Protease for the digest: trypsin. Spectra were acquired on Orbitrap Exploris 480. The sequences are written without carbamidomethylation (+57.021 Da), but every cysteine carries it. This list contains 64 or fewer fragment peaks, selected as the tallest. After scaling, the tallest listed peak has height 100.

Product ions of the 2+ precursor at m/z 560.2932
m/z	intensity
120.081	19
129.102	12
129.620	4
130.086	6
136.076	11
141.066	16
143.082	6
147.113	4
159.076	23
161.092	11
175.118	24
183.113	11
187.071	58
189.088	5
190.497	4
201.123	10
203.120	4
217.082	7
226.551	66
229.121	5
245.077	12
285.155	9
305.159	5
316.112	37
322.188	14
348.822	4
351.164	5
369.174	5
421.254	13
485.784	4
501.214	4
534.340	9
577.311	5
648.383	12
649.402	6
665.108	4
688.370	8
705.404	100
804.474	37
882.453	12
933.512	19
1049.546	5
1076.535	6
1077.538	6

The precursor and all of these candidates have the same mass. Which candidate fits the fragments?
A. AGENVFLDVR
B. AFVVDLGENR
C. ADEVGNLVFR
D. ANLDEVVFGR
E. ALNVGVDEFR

Answer: C
Matched fragment ions of the b and y series: 1 for A, 1 for B, 10 for C, 1 for D and 2 for E.

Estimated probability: 99%
Fragment matches: 120.08 -> immonium F, 159.08 -> a2, 175.12 -> y1, 187.07 -> b2, 217.08 -> internal DE-CO, 245.08 -> internal DE, 285.16 -> internal GNL, 305.16 -> y2-NH3, 316.11 -> b3, 322.19 -> y2, 421.25 -> y3, 534.34 -> y4, 648.38 -> y5, 688.37 -> y6-NH3, 705.40 -> y6, 804.47 -> y7, 933.51 -> y8